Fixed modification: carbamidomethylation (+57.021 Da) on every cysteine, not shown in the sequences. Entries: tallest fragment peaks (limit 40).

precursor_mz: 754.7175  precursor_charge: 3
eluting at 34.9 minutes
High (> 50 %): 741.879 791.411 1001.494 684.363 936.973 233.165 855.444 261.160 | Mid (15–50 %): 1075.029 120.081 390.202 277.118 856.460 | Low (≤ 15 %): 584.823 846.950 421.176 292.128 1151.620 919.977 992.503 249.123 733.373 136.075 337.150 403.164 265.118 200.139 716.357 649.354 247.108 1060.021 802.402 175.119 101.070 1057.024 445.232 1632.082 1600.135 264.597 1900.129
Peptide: IFEYQVDAQPLRPCELQR
Reliability: confident, 99%
PTMs: only the fixed ones | Chemical formula: C100H156N28O30S | Monoisotopic mass: 2261.1263 Da | Intensity explained: 84% | Bond coverage: 9 of 17 | From protein: Thyroglobulin (TG, P01266) | Observed mass: 2261.131 Da
Labelled peaks: y12 2+ at 741.879, y13 2+ at 791.411, y16 2+ at 1001.494, y11 2+ at 684.363, y15 2+ at 936.973, a2 at 233.165, y14 2+ at 855.444, b2 at 261.160, y17 2+ at 1075.029, imm. F at 120.081, b3 at 390.202, int(FE) at 277.118, y9 2+ at 584.823, int(YQ) at 292.128, y16-H2O 2+ at 992.503, int(FE-CO) at 249.123, y12-NH3 2+ at 733.373, imm. Y at 136.075, int(CEL) at 403.164, y1 at 175.119, imm. Q at 101.070

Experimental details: The sample originates from Homo sapiens. Fragment ions were generated by HCD.